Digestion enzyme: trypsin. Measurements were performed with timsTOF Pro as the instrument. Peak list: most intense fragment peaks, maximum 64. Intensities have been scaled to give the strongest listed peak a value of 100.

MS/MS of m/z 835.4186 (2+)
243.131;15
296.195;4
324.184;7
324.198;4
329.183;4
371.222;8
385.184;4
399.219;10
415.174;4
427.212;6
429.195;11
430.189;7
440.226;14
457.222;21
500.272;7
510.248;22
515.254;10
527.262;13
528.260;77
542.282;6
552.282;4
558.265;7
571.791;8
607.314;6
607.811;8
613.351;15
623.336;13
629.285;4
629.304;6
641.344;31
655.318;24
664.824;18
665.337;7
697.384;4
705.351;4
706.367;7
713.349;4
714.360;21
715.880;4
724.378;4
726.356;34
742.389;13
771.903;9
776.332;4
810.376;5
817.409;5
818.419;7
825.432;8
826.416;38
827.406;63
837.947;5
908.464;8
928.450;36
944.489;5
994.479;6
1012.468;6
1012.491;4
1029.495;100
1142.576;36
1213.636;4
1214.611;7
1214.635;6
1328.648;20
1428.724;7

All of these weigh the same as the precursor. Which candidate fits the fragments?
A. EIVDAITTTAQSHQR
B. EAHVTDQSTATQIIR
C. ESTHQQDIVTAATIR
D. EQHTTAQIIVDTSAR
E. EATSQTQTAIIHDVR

The answer is A. Matched fragment ions of the b and y series: 19 for A, 0 for B, 0 for C, 0 for D and 1 for E.

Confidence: very high, 99%
What each peak is: y9 1029.495, b5 528.260, y7 827.406, precursor-18^2 826.416, y10 1142.576, y8 928.450, y6 726.356, b6 641.344, y5 655.318, b5-18 510.248, y13^2 714.360, b4 457.222, y12 1328.648, y12^2 664.824, b2 243.131, a6 613.351, y3 440.226, y4 527.262, b7 742.389, b6-18 623.336, internal-IVDA 399.219, y9^2 515.254, b8-18 825.432, y10^2 571.791, y11^2+i 607.811, b3-18 324.184, y9-17 1012.468, y11^2 607.314, y7-17 810.376, b9 944.489, y13-18^2 705.351, b7-18 724.378